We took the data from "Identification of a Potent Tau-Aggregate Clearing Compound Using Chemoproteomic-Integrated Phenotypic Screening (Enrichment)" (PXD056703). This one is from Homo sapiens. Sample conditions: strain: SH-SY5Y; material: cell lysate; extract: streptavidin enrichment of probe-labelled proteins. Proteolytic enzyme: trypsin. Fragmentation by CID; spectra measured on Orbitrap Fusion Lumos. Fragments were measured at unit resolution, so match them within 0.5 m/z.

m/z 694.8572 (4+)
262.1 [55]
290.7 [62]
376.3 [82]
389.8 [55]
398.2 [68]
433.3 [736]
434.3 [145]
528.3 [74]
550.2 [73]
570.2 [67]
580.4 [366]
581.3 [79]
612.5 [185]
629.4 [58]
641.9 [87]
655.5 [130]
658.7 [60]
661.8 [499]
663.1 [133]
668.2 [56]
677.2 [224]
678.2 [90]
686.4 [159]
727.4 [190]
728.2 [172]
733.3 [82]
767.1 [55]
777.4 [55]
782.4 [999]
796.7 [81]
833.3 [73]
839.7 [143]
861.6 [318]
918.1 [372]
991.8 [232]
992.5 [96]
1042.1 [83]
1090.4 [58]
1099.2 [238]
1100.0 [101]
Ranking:
1. NFGEEVDDESLK(tmt)ELFSQFGK(tmt), probability 99%
Formula: C119[13C]8H192N26[15N]2O41 | Mass error: -0.4 ppm | Explained intensity: 45% | Cleavages seen: 9 of 19 | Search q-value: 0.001 | Protein's organism: Homo sapiens | Order not shown by the fragments: N1-F2, G3-D7, D8-K12, S16-Q17
Fragment assignments:
m/z 262.1: b2
m/z 290.7: y3(2+)
m/z 376.3: y1
m/z 398.2: y5(2+)
m/z 433.3: y2
m/z 434.3: y2 13C
m/z 528.3: y7(2+)
m/z 580.4: y3
m/z 581.3: y3 13C
m/z 663.1: y13(3+)
m/z 796.7: b12(2+)
m/z 861.6: b13(2+)
m/z 918.1: b14(2+)
m/z 991.8: b15(2+)
m/z 1042.1: y14-H2O(2+)
m/z 1099.2: b17(2+)